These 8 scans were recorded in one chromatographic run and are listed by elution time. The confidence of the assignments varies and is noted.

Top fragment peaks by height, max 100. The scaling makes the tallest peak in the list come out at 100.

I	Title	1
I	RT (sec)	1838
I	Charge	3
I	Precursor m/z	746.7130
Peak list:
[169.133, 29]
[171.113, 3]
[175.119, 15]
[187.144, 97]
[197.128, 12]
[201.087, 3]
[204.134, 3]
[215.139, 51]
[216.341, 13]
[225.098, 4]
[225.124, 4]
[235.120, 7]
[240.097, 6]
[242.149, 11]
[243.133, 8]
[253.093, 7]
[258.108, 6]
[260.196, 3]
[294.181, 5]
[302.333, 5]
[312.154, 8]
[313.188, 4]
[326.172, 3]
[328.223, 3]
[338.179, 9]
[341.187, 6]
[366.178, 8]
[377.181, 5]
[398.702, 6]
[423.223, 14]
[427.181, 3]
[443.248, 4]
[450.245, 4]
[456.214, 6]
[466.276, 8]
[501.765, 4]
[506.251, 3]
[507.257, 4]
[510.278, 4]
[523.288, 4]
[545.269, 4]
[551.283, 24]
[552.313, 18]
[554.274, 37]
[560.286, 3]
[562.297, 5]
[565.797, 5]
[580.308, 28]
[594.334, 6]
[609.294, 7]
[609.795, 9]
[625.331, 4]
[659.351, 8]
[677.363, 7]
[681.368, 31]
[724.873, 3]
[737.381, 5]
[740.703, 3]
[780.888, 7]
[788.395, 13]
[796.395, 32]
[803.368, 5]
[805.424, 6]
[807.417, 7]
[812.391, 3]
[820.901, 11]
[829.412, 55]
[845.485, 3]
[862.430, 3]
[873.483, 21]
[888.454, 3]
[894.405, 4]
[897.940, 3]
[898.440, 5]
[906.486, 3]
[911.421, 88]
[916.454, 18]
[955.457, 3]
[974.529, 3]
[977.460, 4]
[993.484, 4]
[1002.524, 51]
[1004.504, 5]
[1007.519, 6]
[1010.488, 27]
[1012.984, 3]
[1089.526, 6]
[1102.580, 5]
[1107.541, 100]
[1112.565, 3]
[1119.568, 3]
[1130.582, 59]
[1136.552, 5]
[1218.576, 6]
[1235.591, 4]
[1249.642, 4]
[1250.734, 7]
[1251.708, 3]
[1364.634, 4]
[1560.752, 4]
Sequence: TLLDHPPVEQPVDDSQKYR as its M+1 isotope (0.99)
Modified residues: none
Bonds covered: 16 of 18
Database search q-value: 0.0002
Explained peaks: y1 = 175.119, a2 = 187.144, b2-H2O = 197.128, b2 = 215.139, int(DH-CO) = 225.098, int(HP) = 235.120, int(EQ-H2O) = 240.097, int(DH) = 253.093, int(EQ) = 258.108, int(PPV) = 294.181, int(PVD) = 312.154, int(PVE) = 326.172, b3 = 328.223, y2 = 338.179, y5^2 = 341.187, int(LDH) = 366.178, y6^2 = 398.702, int(PPVE) = 423.223, int(PVDD) = 427.181, b4 = 443.248, y7^2 = 456.214, y3 = 466.276, b9^2 = 501.765, int(SQKY) = 507.257, y9-H2O^2 = 545.269, int(PPVEQ) = 551.283, a5 = 552.313, y9^2 = 554.274, b5-H2O = 562.297, b10^2 = 565.797, b5 = 580.308, y4 = 594.334, y10-H2O^2 = 609.294, y10-NH3^2 = 609.795, b6-H2O = 659.351, b6 = 677.363, y5 = 681.368, precursor-NH3^3 = 740.703, y13^2 = 780.888, y6 = 796.395, y14-NH3^2 = 820.901, y14^2 = 829.412, a8 = 845.485, b8 = 873.483, y15^2 = 897.940, y15^2 13C = 898.440, y7 = 911.421, y16^2 = 955.457, a9 = 974.529, b9 = 1002.524, y8 = 1010.488, y9-H2O = 1089.526, y9 = 1107.541, b10-H2O = 1112.565, b10 = 1130.582, y10-NH3 = 1218.576, y10 = 1235.591, y11 = 1364.634, y13 = 1560.752

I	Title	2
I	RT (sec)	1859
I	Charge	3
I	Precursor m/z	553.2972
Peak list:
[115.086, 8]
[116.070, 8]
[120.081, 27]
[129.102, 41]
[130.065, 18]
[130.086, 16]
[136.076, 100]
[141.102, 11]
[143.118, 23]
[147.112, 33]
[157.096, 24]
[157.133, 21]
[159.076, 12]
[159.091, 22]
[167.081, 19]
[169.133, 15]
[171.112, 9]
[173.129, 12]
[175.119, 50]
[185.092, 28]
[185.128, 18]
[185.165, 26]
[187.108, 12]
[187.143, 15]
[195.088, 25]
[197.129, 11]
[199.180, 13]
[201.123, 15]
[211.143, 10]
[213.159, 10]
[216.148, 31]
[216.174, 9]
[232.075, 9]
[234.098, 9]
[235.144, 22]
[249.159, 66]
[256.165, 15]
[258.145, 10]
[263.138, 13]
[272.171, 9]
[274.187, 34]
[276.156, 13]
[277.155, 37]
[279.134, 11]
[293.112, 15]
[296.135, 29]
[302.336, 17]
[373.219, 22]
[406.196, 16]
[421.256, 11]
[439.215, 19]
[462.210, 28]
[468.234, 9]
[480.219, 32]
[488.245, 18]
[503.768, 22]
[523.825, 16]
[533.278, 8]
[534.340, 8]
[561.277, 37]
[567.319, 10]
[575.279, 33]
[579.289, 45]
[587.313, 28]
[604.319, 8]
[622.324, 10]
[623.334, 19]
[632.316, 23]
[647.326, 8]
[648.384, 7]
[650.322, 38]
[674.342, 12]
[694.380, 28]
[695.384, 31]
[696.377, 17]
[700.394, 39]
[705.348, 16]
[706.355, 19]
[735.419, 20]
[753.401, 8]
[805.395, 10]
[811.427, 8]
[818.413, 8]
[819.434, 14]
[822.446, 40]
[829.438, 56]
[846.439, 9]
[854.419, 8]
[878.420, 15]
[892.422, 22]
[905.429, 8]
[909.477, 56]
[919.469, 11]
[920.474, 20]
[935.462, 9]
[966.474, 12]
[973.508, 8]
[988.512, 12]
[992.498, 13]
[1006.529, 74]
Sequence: HGTPSVAPSSSNLFVR as its M+2 isotope (0.90)
Modified residues: none
Bonds covered: 13 of 15
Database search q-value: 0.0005
Explained peaks: F immonium = 120.081, y1 = 175.119, b2 = 195.088, int(SVA) = 258.145, y2 = 274.187, b3 = 296.135, y3 = 421.256, b5-H2O = 462.210, b5 = 480.219, y9^2 = 503.768, y4 = 534.340, b6-H2O = 561.277, b6 = 579.289, y12-H2O^2 = 623.334, b7-H2O = 632.316, y5 = 648.384, b7 = 650.322, y6 = 735.419, y7 = 822.446, y8 = 909.477, y9-H2O = 988.512, y9 = 1006.529

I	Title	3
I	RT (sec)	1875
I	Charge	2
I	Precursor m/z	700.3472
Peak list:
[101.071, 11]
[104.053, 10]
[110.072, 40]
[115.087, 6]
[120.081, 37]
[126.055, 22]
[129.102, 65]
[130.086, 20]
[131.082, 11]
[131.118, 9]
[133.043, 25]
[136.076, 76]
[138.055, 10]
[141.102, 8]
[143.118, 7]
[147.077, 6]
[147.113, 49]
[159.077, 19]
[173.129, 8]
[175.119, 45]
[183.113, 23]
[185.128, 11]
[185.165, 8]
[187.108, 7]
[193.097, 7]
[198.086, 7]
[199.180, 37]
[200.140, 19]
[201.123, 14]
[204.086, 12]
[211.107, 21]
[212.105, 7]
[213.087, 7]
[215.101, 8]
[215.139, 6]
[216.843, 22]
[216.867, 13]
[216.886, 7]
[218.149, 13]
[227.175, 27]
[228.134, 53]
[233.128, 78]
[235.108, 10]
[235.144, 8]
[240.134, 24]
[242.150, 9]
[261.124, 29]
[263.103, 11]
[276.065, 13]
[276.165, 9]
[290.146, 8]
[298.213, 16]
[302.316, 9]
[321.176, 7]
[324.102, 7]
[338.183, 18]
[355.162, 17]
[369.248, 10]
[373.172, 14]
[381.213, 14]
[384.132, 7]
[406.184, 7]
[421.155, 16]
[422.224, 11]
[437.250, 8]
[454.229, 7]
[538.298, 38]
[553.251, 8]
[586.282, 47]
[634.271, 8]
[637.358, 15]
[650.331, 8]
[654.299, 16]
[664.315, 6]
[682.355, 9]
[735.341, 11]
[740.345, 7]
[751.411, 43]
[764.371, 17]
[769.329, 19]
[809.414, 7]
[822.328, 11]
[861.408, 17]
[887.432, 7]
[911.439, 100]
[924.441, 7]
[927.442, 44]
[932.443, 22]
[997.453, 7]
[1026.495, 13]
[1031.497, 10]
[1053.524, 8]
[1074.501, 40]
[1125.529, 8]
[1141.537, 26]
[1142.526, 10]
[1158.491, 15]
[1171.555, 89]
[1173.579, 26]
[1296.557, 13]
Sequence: INPYC[+57.0215]NVTVYR as its M+1 isotope (0.99)
Modified residues: carbamidomethylation on C5
Bonds covered: 8 of 10
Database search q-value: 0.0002
Explained peaks: C(cam) immonium = 133.043, Y immonium = 136.076, y1 = 175.119, a2 = 200.140, b2-NH3 = 211.107, b2 = 228.134, y2 = 338.183, int(PYC[+57.0215]) = 421.155, y3 = 437.250, y4 = 538.298, y9^2 = 586.282, y6 = 751.411, y7 = 911.439, y8 = 1074.501, y9 = 1171.555

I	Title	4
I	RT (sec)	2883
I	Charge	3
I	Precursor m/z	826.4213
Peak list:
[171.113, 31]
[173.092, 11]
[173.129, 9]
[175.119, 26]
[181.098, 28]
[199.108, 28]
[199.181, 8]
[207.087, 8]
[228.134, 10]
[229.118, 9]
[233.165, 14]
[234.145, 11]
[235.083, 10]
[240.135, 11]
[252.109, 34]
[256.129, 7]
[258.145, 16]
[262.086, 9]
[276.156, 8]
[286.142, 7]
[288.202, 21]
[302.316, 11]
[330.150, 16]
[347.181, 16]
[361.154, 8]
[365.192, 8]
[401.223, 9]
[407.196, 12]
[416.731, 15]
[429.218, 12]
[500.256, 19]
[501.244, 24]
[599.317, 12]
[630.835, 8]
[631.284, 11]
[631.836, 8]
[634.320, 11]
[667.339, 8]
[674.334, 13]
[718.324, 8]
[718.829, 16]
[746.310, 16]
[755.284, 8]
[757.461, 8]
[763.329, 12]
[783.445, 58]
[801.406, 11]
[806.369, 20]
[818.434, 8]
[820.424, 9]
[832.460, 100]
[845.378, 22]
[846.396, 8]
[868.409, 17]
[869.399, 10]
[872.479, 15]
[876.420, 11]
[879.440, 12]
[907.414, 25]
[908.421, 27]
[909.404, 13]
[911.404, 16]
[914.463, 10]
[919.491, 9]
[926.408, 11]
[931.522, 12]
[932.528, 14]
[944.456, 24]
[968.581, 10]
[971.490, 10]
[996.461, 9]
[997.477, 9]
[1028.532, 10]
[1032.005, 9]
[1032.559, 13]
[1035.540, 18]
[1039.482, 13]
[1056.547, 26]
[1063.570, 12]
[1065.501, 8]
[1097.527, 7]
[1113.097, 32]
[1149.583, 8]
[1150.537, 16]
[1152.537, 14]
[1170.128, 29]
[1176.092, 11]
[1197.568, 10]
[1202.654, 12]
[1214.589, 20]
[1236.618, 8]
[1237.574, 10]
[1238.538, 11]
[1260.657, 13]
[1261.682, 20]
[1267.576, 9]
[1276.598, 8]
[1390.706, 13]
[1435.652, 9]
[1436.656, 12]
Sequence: EKGISDGILDGEPTMVPASMLVSK as its M+3 isotope (0.80); or another sequence or form (0.20)
Explained peaks: y2 = 234.145, b2-H2O = 240.135, b2 = 258.145, y8^2 = 416.731, y12^2 = 630.835, y8 = 832.460, y18-NH3^2 = 914.463, y9 = 931.522, y9 13C = 932.528, y19-H2O^2 = 971.490, b10 = 1028.532, b12-NH3 = 1197.568, b12 = 1214.589, y12 = 1260.657

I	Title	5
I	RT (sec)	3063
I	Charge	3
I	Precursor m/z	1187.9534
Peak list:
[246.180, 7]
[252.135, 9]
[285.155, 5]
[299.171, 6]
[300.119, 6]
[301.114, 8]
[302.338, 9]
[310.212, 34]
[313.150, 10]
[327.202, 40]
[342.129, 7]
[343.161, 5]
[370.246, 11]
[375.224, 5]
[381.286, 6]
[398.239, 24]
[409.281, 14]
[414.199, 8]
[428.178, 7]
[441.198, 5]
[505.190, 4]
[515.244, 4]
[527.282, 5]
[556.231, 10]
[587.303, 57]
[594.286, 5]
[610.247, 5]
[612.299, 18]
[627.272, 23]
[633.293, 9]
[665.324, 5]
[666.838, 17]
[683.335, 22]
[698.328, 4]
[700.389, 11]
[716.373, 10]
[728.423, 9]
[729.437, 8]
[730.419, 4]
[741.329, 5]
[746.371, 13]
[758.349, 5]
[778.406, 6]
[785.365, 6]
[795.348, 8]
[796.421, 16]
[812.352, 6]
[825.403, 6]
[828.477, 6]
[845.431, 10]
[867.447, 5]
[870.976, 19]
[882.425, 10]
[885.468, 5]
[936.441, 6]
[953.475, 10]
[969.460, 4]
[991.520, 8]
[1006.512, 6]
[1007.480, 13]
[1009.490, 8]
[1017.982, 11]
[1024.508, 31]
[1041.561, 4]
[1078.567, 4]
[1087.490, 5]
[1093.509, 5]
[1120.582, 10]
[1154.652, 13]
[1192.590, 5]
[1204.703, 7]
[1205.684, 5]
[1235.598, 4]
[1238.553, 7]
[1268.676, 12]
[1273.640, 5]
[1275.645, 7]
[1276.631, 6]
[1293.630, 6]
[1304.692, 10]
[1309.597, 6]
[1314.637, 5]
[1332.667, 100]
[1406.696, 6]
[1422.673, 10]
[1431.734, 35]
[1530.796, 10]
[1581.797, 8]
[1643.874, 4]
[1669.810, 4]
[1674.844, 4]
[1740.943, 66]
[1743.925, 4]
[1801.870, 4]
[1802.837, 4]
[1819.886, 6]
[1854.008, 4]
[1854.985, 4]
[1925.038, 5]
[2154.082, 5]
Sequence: LVNAPSDQQAPATIGGDALPLVVPDEYKIPDEVK as its M+2 isotope (0.99)
Modified residues: none
Bonds covered: 21 of 33
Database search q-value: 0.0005
Explained peaks: y2 = 246.180, y5-H2O^2 = 285.155, int(PSD) = 300.119, int(GGDA) = 301.114, int(PLV) = 310.212, b3 = 327.202, int(PDE) = 342.129, int(IGGD) = 343.161, a4 = 370.246, y3 = 375.224, b4 = 398.239, int(PLVV) = 409.281, int(PSDQ) = 428.178, int(VPDE) = 441.198, int(PDEY) = 505.190, int(PSDQQ) = 556.231, y5 = 587.303, int(PSDQQA) = 627.272, y11^2 = 666.838, y6 = 700.389, y12^2 = 716.373, int(PDEYKI) = 746.371, b8 = 825.403, y7 = 828.477, y15^2 = 870.976, b9-NH3 = 936.441, b9 = 953.475, b10-H2O = 1006.512, b10-NH3 = 1007.480, b10 = 1024.508, y9 = 1120.582, b12 = 1192.590, y10 = 1235.598, y24^2 = 1268.676, b13-H2O = 1275.645, b13-NH3 = 1276.631, b13 = 1293.630, y11-H2O = 1314.637, y11 = 1332.667, y12 = 1431.734, y13 = 1530.796, y30^2 = 1581.797, y14 = 1643.874, y15 = 1740.943, b19 = 1819.886, y16 = 1854.008, y17 = 1925.038

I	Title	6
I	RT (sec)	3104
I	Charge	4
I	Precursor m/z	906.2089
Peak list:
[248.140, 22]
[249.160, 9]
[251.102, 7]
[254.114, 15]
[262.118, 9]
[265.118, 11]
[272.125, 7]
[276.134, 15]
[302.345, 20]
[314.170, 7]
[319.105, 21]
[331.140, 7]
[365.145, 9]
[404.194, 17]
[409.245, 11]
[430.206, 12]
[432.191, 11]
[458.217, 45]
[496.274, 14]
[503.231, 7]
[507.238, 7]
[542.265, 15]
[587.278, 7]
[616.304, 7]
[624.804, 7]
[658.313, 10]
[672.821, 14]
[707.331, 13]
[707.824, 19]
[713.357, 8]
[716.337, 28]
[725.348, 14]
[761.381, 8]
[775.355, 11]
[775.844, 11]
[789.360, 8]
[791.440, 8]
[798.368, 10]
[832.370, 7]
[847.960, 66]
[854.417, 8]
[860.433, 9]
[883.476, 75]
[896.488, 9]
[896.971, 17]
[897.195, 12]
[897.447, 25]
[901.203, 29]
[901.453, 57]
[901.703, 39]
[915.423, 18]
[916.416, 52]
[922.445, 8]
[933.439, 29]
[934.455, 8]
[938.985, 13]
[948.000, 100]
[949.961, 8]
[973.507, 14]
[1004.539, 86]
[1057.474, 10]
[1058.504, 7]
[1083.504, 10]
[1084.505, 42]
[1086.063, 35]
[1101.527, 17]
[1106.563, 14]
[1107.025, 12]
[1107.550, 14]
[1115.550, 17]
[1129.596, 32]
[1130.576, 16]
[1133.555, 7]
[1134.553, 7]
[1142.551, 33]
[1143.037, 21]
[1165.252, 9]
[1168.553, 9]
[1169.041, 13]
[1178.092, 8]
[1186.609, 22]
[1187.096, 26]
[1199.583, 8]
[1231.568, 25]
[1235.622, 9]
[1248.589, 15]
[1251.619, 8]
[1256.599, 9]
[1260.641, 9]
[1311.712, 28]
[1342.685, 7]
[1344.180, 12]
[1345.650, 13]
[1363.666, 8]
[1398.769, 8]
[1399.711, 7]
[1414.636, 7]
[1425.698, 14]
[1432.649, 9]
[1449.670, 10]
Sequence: QFASDRIDPAFNSYIEAPVRPGYESSLLSYVK as its M+2 isotope (0.90)
Modified residues: none
Bonds covered: 13 of 31
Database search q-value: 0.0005
Explained peaks: a2 = 248.140, int(SY) = 251.102, int(FN) = 262.118, b2 = 276.134, int(IEA) = 314.170, int(NSY) = 365.145, y3 = 409.245, int(ASDR) = 430.206, b8-H2O^2 = 458.217, y4 = 496.274, b9-NH3^2 = 507.238, b10-H2O^2 = 542.265, b11^2 = 624.804, b12-H2O^2 = 672.821, b13-H2O^2 = 716.337, b13^2 = 725.348, b14-NH3^2 = 798.368, y15^2 = 847.960, b15-H2O^2 = 854.417, y16^2 = 883.476, precursor-H2O^4 = 901.203, precursor-NH3^4 = 901.453, precursor-NH3^4 13C = 901.703, b8-H2O = 915.423, b8-NH3 = 916.416, b8 = 933.439, y17-H2O^2 = 938.985, y17^2 = 948.000, y18^2 = 1004.539, b10-H2O = 1083.504, b10-NH3 = 1084.505, y19^2 = 1086.063, b10 = 1101.527, y30^3 = 1115.550, y20^2 = 1129.596, b20-H2O^2 = 1130.576, y21-NH3^2 = 1178.092, y21^2 = 1186.609, b11-NH3 = 1231.568, b11 = 1248.589, y22-NH3^2 = 1251.619, y12 = 1342.685, y24^2 = 1344.180, b13-NH3 = 1432.649, b13 = 1449.670

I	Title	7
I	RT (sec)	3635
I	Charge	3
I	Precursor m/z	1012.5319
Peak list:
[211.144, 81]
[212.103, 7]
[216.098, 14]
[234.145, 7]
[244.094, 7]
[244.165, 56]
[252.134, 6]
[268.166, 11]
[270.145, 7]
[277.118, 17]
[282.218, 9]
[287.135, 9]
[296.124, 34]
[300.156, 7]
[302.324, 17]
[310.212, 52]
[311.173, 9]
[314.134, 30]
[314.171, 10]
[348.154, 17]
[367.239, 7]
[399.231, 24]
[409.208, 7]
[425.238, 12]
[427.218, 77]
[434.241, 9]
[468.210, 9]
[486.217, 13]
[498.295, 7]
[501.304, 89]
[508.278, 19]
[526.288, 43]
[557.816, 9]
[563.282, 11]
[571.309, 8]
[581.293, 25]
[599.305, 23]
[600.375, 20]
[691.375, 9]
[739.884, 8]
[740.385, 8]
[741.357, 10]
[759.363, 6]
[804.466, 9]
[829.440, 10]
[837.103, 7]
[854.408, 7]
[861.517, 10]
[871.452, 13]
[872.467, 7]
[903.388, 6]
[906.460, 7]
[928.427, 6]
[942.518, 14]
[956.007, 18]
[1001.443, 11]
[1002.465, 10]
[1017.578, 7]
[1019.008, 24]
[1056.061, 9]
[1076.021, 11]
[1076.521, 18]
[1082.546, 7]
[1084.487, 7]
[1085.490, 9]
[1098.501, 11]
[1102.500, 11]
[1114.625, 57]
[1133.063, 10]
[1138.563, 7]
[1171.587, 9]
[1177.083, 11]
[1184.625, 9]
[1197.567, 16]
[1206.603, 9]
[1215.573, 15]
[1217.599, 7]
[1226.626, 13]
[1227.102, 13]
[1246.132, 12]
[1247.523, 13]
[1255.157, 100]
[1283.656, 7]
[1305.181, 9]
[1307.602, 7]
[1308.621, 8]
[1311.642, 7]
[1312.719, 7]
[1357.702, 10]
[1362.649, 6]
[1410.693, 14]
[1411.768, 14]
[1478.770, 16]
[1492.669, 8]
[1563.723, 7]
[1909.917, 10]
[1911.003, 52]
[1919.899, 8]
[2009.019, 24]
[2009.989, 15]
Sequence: DTPIVPATESLPSAEDVKEILNDVPGLSK as its M+1 isotope (0.90)
Modified residues: none
Bonds covered: 10 of 28
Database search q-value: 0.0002
Explained peaks: y2 = 234.145, int(PAT-H2O) = 252.134, int(VPA) = 268.166, int(PAT) = 270.145, b3-H2O = 296.124, int(PIV) = 310.212, b3 = 314.134, b4-H2O = 409.208, b4 = 427.218, int(PATES) = 486.217, a5 = 498.295, y5 = 501.304, b5-H2O = 508.278, b5 = 526.288, int(PATESL) = 599.305, y6 = 600.375, y8 = 829.440, b9-H2O = 906.460, y9 = 942.518, y18^2 = 956.007, y20^2 = 1056.061, y24^2 = 1255.157, y18 = 1911.003

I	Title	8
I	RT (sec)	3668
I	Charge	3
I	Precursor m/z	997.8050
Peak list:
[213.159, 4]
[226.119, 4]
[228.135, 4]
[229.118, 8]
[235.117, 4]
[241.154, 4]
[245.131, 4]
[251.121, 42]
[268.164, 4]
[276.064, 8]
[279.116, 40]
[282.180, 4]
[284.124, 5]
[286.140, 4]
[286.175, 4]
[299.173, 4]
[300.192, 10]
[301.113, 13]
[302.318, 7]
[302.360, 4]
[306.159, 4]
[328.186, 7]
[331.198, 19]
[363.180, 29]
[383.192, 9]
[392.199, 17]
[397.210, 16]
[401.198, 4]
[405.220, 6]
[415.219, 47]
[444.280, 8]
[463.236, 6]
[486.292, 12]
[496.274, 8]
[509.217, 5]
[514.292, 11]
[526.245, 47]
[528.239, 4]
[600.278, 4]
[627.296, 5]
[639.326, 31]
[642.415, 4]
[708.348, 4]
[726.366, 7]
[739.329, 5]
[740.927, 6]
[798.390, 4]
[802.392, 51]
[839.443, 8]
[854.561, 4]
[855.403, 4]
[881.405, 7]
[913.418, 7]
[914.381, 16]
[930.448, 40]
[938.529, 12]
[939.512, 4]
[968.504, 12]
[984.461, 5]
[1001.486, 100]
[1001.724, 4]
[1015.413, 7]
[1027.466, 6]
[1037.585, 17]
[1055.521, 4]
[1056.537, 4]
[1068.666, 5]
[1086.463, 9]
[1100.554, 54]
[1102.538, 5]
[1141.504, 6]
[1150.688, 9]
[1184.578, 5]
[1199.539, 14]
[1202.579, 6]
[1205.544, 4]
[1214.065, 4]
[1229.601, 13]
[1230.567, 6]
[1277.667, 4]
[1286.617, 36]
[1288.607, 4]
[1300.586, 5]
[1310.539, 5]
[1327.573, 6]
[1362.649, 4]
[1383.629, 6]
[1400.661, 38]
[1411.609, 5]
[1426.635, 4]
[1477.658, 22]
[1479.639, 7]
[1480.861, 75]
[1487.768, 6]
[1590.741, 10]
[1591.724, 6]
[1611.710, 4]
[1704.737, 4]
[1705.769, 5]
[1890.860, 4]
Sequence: FMLATPHGISFC[+57.0215]DINGEVAQYIYGMR as its M+1 isotope (0.99)
Modified residues: carbamidomethylation on C12
Bonds covered: 20 of 25
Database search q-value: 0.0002
Explained peaks: int(IN) = 228.135, int(DI) = 229.118, int(PH) = 235.117, int(ML) = 245.131, a2 = 251.121, int(LAT-H2O) = 268.164, int(C[+57.0215]D) = 276.064, b2 = 279.116, int(GEV) = 286.140, int(LAT) = 286.175, int(VAQ) = 299.173, int(NGE) = 301.113, y2 = 306.159, y3 = 363.180, b3 = 392.199, b4 = 463.236, y4-NH3 = 509.217, y4 = 526.245, y5 = 639.326, b13^2 = 739.329, b7 = 798.390, y6 = 802.392, b16^2 = 881.405, y7-NH3 = 913.418, y7 = 930.448, b9 = 968.504, y8-NH3 = 984.461, y8 = 1001.486, b10 = 1055.521, y9 = 1100.554, b11-H2O = 1184.578, y21-NH3^2 = 1205.544, y21^2 = 1214.065, y10 = 1229.601, y11 = 1286.617, b12 = 1362.649, y12-NH3 = 1383.629, y12 = 1400.661, b13 = 1477.658, b14 = 1590.741, b17 = 1890.860

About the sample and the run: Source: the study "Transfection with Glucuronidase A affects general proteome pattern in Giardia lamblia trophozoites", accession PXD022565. Biological source: Giardia duodenalis assemblage B. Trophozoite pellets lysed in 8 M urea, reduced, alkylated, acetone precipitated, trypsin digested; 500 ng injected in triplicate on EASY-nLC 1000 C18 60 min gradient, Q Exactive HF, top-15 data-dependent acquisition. Sample details: strain: WBC6; material: trophozoites; genotype: wild type (untransfected); medium: modified TYI-S-33. Digestion protease: trypsin. Tandem mass spectra were obtained on Q Exactive HF by means of HCD fragmentation.